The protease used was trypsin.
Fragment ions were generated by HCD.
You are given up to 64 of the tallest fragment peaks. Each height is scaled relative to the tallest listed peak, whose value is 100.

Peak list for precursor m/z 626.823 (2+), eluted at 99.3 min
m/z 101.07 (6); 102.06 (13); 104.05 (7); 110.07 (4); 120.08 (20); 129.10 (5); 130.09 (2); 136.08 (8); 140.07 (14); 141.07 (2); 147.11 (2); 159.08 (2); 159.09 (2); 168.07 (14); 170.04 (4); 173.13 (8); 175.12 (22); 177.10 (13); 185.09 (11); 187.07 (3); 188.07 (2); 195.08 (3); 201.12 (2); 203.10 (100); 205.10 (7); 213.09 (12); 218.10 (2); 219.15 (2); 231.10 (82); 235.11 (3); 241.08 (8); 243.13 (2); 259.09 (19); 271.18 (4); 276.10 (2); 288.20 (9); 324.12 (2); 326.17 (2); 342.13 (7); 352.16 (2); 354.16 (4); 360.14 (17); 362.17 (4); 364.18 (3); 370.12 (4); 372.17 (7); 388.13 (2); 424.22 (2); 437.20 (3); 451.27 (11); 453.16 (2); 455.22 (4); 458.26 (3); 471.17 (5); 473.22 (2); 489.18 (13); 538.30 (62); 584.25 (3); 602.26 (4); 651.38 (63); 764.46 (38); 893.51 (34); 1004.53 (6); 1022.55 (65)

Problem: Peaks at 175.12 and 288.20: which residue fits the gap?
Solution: The distance between the peaks is 113.08, which fits the residue mass of leucine or isoleucine (L/I), 113.08.

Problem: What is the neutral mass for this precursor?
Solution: 1251.631 Da, found by subtracting 1.00728 from the m/z and multiplying the difference by 2.

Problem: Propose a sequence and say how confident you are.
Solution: TEEELLSYIR
Conf.: confident
Alternatives: nothing close

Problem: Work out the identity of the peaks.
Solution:
175.12	y1
288.20	y2
451.27	y3
538.30	y4
651.38	y5
764.46	y6
893.51	y7
1022.55	y8
231.10	b2
360.14	b3
489.18	b4
602.26	b5
271.18	y2-NH3
1004.53	y8-H2O
213.09	b2-H2O
342.13	b3-H2O
471.17	b4-H2O
584.25	b5-H2O
203.10	a2
173.13	internal LS-CO
201.12	internal LS
241.08	internal EE-H2O
243.13	internal EL
259.09	internal EE
354.16	internal EEL-H2O
370.12	internal EEE-H2O
372.17	internal EEL
388.13	internal EEE
102.06	imm E
136.08	imm Y